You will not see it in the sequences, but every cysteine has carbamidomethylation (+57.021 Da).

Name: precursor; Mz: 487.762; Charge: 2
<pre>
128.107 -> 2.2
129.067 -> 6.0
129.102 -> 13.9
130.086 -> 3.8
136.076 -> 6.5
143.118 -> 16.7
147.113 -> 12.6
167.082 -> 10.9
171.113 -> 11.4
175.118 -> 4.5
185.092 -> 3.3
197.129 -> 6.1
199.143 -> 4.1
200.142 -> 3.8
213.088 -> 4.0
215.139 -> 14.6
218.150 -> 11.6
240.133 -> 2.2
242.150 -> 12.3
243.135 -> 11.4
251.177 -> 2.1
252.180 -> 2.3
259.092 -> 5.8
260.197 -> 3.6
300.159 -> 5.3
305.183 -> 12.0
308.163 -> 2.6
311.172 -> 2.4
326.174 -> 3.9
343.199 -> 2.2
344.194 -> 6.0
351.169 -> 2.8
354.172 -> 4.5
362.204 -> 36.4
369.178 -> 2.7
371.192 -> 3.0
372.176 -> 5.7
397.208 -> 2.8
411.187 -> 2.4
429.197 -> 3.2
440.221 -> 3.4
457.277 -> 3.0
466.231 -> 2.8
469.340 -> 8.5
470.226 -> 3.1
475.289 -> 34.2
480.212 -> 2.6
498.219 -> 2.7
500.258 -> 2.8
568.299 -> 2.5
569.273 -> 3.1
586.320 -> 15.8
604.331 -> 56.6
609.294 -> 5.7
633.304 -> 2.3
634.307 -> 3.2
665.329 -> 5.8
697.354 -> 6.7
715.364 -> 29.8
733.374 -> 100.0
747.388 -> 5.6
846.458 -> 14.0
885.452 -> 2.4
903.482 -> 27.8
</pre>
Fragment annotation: y1 +K 147.113, y2 +A 218.150, y3 +S 305.183, y4 +G 362.204, y5 +L 475.289, y6 +E 604.331, y7 +E 733.374, y8 +L 846.458, y9 +G 903.482, b2 +AG 129.067, b3 +L 242.150, b4 +E 371.192, y1-H2O 129.102, y1-NH3 130.086, y2-H2O 200.142, y4-H2O 344.194, y5-H2O 457.277, y6-H2O 586.320, y7-H2O 715.364, a4 343.199, internal GL-CO 143.118, internal GL 171.113, internal LE-CO 215.139, internal LE 243.135, internal EE 259.092, internal GLE 300.159, internal LEE 372.176, internal GLEE 429.197
Best candidate: AGLEELGSAK, 99%
Modified residues: none
Calculated monoisotopic mass: 973.5080 Da
Backbone bonds with an ion: 9 of 9
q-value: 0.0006
Order not fixed by the main ion series: none

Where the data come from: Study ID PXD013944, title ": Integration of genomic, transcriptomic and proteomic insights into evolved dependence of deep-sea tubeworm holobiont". Metaproteomic profiling of the symbiont-bearing trophosome of a methane-seep tubeworm, integrated with symbiont genome and holobiont transcriptome data, to study host-symbiont interdependence. Trophosome tissue from three individuals served as replicates; there are no experimental treatment groups. Conditions of this sample: organism: Paraescarpia echinospica with endosymbiont; material: trophosome; setting: deep-sea cold seep. Proteolysis: trypsin. MS used: LTQ Orbitrap.